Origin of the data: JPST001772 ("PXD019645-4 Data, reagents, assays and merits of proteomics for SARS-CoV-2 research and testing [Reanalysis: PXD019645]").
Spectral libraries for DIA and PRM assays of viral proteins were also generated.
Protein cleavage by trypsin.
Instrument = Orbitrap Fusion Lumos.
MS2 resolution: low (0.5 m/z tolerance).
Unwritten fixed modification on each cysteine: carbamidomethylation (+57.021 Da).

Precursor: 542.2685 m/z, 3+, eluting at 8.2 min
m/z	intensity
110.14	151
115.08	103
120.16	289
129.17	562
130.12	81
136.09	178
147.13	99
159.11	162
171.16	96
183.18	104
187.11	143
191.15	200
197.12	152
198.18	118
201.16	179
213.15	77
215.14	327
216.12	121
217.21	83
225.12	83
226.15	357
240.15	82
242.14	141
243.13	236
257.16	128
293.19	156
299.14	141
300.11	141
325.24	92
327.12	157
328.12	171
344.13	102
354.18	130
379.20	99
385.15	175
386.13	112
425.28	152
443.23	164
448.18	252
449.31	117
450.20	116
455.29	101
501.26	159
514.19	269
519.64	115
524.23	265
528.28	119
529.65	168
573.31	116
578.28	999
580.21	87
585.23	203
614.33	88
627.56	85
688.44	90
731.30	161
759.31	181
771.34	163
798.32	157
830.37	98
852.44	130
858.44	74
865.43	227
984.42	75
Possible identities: {"KIEVPGDDWHCLR": 0.99}
Modified residues: only the fixed ones
Matched intensity: 25%
Bond coverage: 7 of 12
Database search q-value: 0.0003
Neutral mass: 1623.784 Da
Residues whose order the peaks leave open: K1-I2, E3-V4, C11-R13
Ions assigned: H immonium at 110.14, W immonium at 159.11, b2-NH3 or y3(2+) at 225.12, b2 at 242.14, b3-NH3 at 354.18, y3 at 448.18, y7(2+) at 501.26, y8(2+) at 529.65, y9(2+) at 578.28, y4 at 585.23, y5 at 771.34, y7-NH3 at 984.42